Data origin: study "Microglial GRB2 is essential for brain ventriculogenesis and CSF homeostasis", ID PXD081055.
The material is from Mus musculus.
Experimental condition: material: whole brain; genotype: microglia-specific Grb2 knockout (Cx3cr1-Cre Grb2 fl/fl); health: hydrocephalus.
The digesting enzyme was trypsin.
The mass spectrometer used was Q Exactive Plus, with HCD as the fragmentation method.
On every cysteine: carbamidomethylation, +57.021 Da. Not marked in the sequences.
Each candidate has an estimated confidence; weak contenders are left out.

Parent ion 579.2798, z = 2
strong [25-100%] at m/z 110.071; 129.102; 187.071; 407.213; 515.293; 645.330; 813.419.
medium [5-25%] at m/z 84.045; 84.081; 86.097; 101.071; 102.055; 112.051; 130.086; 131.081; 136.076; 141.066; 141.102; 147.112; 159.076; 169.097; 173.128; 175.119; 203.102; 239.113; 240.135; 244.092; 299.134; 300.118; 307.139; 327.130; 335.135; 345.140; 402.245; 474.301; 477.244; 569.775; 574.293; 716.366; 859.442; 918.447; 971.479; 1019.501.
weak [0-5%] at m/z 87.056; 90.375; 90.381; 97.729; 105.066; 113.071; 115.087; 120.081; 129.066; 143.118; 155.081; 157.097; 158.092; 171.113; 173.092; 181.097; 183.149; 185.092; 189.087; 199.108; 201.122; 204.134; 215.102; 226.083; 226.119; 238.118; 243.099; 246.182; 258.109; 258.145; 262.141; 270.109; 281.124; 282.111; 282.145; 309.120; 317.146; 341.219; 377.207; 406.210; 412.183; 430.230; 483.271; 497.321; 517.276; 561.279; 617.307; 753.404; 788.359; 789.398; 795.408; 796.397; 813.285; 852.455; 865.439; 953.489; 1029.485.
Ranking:
1. GEGTPAAGDGLGR | almost certain
Modifications: none; Formula: C46H76N16O19; Precursor error: -1.9 ppm; Share of listed intensity explained: 54%; Bond coverage: 9 of 12; Taxon: Mus musculus; Stretches of unproven order: G1-E2, G10-G12
Ion assignments:
- 813.42: y9
- 407.21: y9^2+
- 645.33: y7
- 187.07: b2
- 159.08: a2
- 402.25: y4
- 716.37: y8
- 86.10: L/I immonium
- 574.29: y6
- 175.12: y1
- 244.09: b3
- 169.10: PA internal
- 345.14: b4
- 327.13: b4-H2O
- 141.10: PA-CO internal
- 477.24: y11-H2O^2+
- 102.06: E immonium
- 101.07: AG-CO internal
- 84.05: E-H2O immonium
- 971.48: y11
- 240.14: PAA internal
- 226.08: b3-H2O
- 171.11: GL internal
- 796.40: y9-NH3
- 181.10: TP-H2O internal
- 317.15: a4
- 129.07: AG internal
- 199.11: TP internal
- 158.09: y1-NH3
- 517.28: y5
- 795.41: y9-H2O
- 143.12: GL-CO internal
- 412.18: PAAGD internal